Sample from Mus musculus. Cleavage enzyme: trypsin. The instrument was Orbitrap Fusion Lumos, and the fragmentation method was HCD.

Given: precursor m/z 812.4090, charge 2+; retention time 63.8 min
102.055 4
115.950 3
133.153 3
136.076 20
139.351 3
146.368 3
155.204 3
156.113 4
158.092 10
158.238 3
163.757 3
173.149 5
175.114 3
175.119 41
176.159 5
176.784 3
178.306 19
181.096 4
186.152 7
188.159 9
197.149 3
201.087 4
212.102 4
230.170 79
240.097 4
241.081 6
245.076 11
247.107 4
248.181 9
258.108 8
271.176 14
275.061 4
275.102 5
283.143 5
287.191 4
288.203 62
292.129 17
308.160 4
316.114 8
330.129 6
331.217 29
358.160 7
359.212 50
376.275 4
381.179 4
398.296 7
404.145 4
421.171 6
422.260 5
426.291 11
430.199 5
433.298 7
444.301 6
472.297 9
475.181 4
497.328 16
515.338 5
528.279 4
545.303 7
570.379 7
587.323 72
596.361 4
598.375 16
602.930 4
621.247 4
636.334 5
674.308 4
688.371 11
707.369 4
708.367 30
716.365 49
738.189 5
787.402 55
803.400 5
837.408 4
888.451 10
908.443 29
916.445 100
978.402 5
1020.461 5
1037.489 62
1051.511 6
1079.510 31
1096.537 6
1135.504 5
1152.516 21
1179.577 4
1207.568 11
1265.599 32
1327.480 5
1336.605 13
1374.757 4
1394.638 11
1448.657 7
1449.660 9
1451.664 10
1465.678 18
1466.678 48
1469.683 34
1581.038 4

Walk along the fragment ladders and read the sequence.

For precursor m/z 812.4090 and charge 2+: neutral mass 1622.803 Da.

y series, C-terminal end first, starting from the mass of water plus a proton (19.018):
y1 175.119: +156.101 = R
y2 288.203: +113.084 = L/I
y4 545.303: +257.100 = a gap that fits A + W, or C(+57.02) + P, or E + Q (order open)
y5 708.367: +163.064 = Y
y6 837.408: +129.041 = E
y7 908.443: +71.035 = A
y8 1037.489: +129.046 = E
y9 1152.516: +115.027 = D
y10 1265.599: +113.083 = L/I
How far from the last y ion to MH+? 358.21 = E with the terminal +229.16

b series | from N-terminus | start H+ (1.007):
b1 359.212: +358.205 = E with the terminal +229.16
b2 472.297: +113.085 = L/I
b3 587.323: +115.026 = D
b4 716.365: +129.042 = E
b5 787.402: +71.037 = A
b6 916.445: +129.043 = E
b7 1079.510: +163.065 = Y
b8 1207.568: +128.058 = Q
b9 1336.605: +129.037 = E
Spacing between the final b ion and MH+ minus water: 269.20 = a gap that fits L/I + R (order open)

The match is (+229.16)-ELDEAEYQEIR (calculated mass 1622.799 Da). The masses do not tell L from I, so that choice is not read from the ladders.

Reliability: 99%
What each peak is: 916.445 is b6, 230.170 is intact tag, 587.323 is b3, 288.203 is y2, 1037.489 is y8, 787.402 is b5, 359.212 is b1, 716.365 is b4, 175.119 is y1, 1265.599 is y10, 1079.510 is b7, 708.367 is y5, 908.443 is y7, 331.217 is a1, 1152.516 is y9, 136.076 is Imm-Y, 292.129 is YQ internal, 271.176 is y2-NH3, 1336.605 is b9, 245.076 is DE internal, 688.371 is a4, 1207.568 is b8, 888.451 is a6, 158.092 is y1-NH3, 472.297 is b2, 258.108 is QE internal, 316.114 is DEA internal, 545.303 is y4, 358.160 is LDE internal, 421.171 is EYQ internal, 444.301 is a2, 1051.511 is a7, 330.129 is EAE internal, 803.400 is parent-H2O++, 1020.461 is y8-NH3, 837.408 is y6, 201.087 is EA internal, 1179.577 is a8, 528.279 is y4-NH3, 102.055 is Imm-E, 240.097 is QE-H2O internal